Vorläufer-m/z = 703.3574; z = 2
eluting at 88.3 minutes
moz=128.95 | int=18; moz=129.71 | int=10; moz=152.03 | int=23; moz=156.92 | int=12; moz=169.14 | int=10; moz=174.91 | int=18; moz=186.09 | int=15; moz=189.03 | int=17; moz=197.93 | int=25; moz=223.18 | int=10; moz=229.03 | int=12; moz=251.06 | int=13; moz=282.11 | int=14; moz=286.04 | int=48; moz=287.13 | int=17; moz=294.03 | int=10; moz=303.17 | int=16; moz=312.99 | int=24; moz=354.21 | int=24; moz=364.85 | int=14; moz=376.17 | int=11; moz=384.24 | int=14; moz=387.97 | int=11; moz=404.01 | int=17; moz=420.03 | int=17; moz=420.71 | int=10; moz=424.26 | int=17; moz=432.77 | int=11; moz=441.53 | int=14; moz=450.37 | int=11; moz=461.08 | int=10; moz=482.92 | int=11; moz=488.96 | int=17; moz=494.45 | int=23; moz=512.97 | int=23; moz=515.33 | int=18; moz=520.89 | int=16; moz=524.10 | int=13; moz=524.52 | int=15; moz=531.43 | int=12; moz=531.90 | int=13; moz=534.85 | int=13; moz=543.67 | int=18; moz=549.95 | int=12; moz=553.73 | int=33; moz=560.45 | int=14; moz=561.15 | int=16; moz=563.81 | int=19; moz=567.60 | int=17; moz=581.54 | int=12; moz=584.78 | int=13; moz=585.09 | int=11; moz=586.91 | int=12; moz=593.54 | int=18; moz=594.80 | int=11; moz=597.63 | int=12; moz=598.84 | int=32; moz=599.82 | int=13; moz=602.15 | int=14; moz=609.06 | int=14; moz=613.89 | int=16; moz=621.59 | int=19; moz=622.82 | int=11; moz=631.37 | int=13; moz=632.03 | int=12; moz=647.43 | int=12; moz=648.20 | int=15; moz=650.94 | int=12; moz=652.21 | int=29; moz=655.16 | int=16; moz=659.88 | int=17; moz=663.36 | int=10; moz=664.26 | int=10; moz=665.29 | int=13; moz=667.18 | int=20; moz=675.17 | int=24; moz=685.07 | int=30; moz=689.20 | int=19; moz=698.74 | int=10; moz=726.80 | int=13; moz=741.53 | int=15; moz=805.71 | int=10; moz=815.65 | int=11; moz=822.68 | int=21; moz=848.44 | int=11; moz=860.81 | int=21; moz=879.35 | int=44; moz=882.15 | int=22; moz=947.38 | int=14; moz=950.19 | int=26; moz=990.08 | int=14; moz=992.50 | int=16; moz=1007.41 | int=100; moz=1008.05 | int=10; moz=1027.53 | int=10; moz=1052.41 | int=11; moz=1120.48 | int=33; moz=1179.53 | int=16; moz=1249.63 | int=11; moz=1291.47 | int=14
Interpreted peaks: a_2 = 128.95, b_2 = 156.92, y_1 = 174.91, b_3 = 286.04, y_2 = 303.17, y_6 = 675.17, y_8 = 879.35, y_10 = 1007.41, y_11 = 1120.48, y_12 = 1249.63
Assignment: GVEIGAGFDSVAQR
Estimated probability: 0.99
Chemical formula: C60H96N18O21
Mass error: +0.4 ppm
Intensity explained: 19%
Cleavages seen: 7 of 13
Protein match: Chorismate synthase (aroC, Q0KC14)
Species: Cupriavidus necator
Order not shown by the fragments: G1-V2, G5-A6, G7-F8, D9-A12

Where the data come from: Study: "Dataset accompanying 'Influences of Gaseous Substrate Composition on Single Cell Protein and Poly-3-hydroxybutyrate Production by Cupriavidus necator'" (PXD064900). The biological material was derived from Cupriavidus necator H16. Experimental condition: strain: H16 (ATCC 17699); material: cell pellet; medium: defined minimal medium DSM 55 modified. The digestion used trypsin. Instrument = Orbitrap Fusion Lumos. MS2 resolution: low (0.5 m/z tolerance).